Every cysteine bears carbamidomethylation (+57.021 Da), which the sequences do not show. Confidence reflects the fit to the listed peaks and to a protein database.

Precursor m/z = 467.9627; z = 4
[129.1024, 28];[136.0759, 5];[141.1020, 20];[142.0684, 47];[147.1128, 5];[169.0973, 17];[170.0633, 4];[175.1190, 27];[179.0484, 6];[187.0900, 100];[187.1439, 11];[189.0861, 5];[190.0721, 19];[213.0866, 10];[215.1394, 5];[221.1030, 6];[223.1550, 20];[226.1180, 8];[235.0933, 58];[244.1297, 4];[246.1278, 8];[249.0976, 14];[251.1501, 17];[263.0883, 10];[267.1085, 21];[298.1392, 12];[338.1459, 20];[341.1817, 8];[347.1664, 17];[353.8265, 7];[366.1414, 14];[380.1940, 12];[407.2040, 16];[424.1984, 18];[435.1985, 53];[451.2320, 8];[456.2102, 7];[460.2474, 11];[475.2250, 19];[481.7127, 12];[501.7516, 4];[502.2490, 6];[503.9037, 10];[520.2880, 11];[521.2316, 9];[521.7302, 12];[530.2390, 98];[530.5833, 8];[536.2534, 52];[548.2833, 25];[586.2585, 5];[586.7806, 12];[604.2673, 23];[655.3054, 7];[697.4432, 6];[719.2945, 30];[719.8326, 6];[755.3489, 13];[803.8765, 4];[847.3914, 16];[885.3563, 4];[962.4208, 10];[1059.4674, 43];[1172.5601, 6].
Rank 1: MMPAEHIPDKDEQGDR
How sure: near certain
Modified residues: none; Calculated mass: 1867.8193 Da; Mass error: +1.3 ppm; Intensity explained: 70%; Bond coverage: 14 of 15; Organism: Nematostella vectensis; Observed mass: 1867.822 Da
Peak identities:
[129.1024, 28] "?";[136.0759, 5] "?";[141.1020, 20] "internal PA-CO";[142.0684, 47] "?";[147.1128, 5] "?";[169.0973, 17] "internal PA";[170.0633, 4] "?";[175.1190, 27] "y1";[179.0484, 6] "?";[187.0900, 100] "?";[187.1439, 11] "?";[189.0861, 5] "?";[190.0721, 19] "?";[213.0866, 10] "internal PD";[215.1394, 5] "?";[221.1030, 6] "?";[223.1550, 20] "internal HI-CO";[226.1180, 8] "?";[235.0933, 58] "a2";[244.1297, 4] "internal DK";[246.1278, 8] "?";[249.0976, 14] "internal EH-H2O";[251.1501, 17] "internal HI";[263.0883, 10] "b2";[267.1085, 21] "internal EH";[298.1392, 12] "internal PAE";[338.1459, 20] "internal AEH";[341.1817, 8] "internal PDK";[347.1664, 17] "y3";[353.8265, 7] "y9^3";[366.1414, 14] "?";[380.1940, 12] "internal EHI";[407.2040, 16] "?";[424.1984, 18] "y7^2";[435.1985, 53] "y15^4";[451.2320, 8] "internal AEHI";[456.2102, 7] "internal PDKD";[460.2474, 11] "?";[475.2250, 19] "y4";[481.7127, 12] "y8^2";[501.7516, 4] "?";[502.2490, 6] "?";[503.9037, 10] "y13^3";[520.2880, 11] "?";[521.2316, 9] "y9-H2O^2";[521.7302, 12] "y9-NH3^2";[530.2390, 98] "y9^2";[530.5833, 8] "?";[536.2534, 52] "y14^3";[548.2833, 25] "internal PAEHI";[586.2585, 5] "y5-H2O";[586.7806, 12] "y10^2";[604.2673, 23] "y5";[655.3054, 7] "y11^2";[697.4432, 6] "?";[719.2945, 30] "y6";[719.8326, 6] "y12^2";[755.3489, 13] "y13^2";[803.8765, 4] "y14^2";[847.3914, 16] "y7";[885.3563, 4] "?";[962.4208, 10] "y8";[1059.4674, 43] "y9";[1172.5601, 6] "y10".

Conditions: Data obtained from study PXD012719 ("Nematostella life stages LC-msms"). Sample from Nematostella vectensis. Digestion: trypsin. Instrument: Q Exactive, HCD.